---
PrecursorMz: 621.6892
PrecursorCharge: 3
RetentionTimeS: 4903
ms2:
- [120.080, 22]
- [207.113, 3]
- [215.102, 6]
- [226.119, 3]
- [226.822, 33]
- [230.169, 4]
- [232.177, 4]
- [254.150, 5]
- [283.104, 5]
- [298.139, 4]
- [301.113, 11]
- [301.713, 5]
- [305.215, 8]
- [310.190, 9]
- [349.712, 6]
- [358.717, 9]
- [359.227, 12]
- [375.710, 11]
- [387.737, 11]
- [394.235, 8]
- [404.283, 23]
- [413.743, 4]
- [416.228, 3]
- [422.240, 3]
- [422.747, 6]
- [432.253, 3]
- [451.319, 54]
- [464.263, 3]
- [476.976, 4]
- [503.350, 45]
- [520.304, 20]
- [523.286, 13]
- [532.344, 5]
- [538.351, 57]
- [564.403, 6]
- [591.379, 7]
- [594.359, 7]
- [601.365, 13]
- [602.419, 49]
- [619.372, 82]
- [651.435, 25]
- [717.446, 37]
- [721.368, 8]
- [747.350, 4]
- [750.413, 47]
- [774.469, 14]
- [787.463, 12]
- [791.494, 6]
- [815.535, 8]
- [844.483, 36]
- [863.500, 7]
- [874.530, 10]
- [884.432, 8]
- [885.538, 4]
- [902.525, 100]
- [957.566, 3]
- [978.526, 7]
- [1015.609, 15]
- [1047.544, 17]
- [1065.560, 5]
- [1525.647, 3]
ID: [TMTpro]-SQVMLDSFISK[TMTpro]
Estimated confidence: 99%
Next best: -
Elemental formula: C71[13C]14H141N15[15N]4O24S | Calculated mass: 1862.0469 Da | Share of listed intensity explained: 39% | Backbone bonds with an ion: 9 of 10 | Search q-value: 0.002 | Taxon: Bdellovibrio bacteriovorus | Measured neutral mass: 1862.046 Da | Residues whose order the peaks leave open: S1-Q2
Ion assignments: 451.32 -> y1 | 538.35 -> y2 | 651.44 -> y3 | 885.54 -> y5 | 520.30 -> b2 | 619.37 -> b3 | 750.41 -> b4 | 863.50 -> b5 | 978.53 -> b6 | 1065.56 -> b7 | 601.37 -> b3-H2O | 1047.54 -> b7-H2O | 591.38 -> a3 | 120.08 -> Imm-F | 305.22 -> whole tag

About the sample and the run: enzyme=trypsin. Instrument for these spectra: Orbitrap Fusion Lumos.